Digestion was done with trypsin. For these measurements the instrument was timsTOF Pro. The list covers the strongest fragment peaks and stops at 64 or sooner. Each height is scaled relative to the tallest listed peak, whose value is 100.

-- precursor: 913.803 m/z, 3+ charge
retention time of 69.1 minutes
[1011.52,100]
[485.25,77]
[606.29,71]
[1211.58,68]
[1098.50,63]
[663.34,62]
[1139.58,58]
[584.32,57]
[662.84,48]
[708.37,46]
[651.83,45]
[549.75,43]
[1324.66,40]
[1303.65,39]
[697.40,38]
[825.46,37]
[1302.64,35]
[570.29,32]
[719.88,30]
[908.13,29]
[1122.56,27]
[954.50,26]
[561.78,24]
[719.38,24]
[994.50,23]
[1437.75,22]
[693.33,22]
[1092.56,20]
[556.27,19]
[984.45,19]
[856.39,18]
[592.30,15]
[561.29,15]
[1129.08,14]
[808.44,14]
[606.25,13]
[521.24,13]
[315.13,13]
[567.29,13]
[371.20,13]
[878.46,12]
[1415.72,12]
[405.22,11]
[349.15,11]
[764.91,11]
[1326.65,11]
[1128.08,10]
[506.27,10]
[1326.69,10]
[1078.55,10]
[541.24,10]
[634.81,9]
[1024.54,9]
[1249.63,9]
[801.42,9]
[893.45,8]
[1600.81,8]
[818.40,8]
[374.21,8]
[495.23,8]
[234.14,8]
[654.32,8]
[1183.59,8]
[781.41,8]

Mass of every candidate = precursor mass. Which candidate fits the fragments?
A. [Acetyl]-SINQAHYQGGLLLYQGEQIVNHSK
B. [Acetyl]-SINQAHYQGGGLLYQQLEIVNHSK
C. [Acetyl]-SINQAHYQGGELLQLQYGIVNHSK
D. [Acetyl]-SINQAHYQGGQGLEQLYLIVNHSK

Answer: A, [Acetyl]-SINQAHYQGGLLLYQGEQIVNHSK.

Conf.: near certain
Fragment annotation: 234.14 y2, 371.20 y3, 485.25 y4, 584.32 y5, 697.40 y6, 825.46 y7, 954.50 y8, 1011.52 y9, 506.27 y9²⁺, 1139.58 y10, 570.29 y10²⁺, 1302.64 y11, 651.83 y11²⁺, 1415.72 y12, 708.37 y12²⁺, 764.91 y13²⁺, 878.46 y16²⁺, 1092.56 y19²⁺, 556.27 b5, 693.33 b6, 856.39 b7, 984.45 b8, 521.24 b9²⁺, 1098.50 b10, 549.75 b10²⁺, 1211.58 b11, 606.29 b11²⁺, 1324.66 b12, 662.84 b12²⁺, 1437.75 b13, 719.38 b13²⁺, 1600.81 b14, 893.45 b16²⁺, 1078.55 b19²⁺, 1128.08 b20²⁺, 567.29 y5-NH3, 808.44 y7-NH3, 994.50 y9-NH3, 1122.56 y10-NH3, 561.29 y10-H2O²⁺, 561.78 y10-NH3²⁺, 1183.59 y21-NH3²⁺, 541.24 b10-NH3²⁺, 654.32 b12-NH3²⁺, 908.13 p-NH3³⁺, 315.13 internal QGE, 405.22 internal LYQ, 663.34 b12²⁺ M+1, 719.88 b13²⁺ M+1, 1303.65 y11 M+1